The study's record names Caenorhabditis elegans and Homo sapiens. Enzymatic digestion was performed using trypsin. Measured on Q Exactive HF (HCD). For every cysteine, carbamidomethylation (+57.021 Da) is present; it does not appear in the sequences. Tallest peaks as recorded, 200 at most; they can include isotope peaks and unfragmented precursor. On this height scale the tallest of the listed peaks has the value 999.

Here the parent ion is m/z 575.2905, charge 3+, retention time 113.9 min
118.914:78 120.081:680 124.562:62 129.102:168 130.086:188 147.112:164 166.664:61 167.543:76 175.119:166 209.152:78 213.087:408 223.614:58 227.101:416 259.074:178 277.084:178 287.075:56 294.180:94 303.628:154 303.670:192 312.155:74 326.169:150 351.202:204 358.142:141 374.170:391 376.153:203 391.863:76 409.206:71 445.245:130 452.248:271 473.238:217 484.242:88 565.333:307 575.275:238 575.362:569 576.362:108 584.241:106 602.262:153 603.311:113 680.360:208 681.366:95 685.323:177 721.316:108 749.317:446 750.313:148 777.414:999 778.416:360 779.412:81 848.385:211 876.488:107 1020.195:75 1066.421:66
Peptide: EM[Oxidation]VPEFVVPDLTGFK
Confidence: confident, 99%
Not ruled out: none
Mods: oxidation on M2
Chemical formula: C80H122N16O24S
Calculated monoisotopic mass: 1722.8539 Da
Precursor error: -2.4 ppm
Bonds covered: 11 of 14
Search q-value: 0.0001
Source protein: Large ribosomal subunit protein mL41 (MRPL41, Q8IXM3)
Stretches of unproven order: E1-M2, P4-F6
Ion assignments:
Imm-F 120.081
y(1)-H2O 129.102
y(1)-NH3 130.086
y(1) 147.112
b(2)-CH4SO 213.087
int. PE 227.101
b(2)-H2O 259.074
b(2) 277.084
y(2) 294.180
b(3)-CH4SO 312.155
int. VPE 326.169
y(3) 351.202
b(3)-H2O 358.142
int. PEF 374.170
b(3) 376.153
b(4)-CH4SO 409.206
y(4) 452.248
int. VPEF 473.238
int. PDLTG 484.242
y(5) 565.333
b(5)-H2O 584.241
y(6) 680.360
y(6) iso1 681.366
b(6)-CH4SO 685.323
b(6) 749.317
y(7) 777.414
y(7) iso1 778.416
b(7) 848.385
y(8) 876.488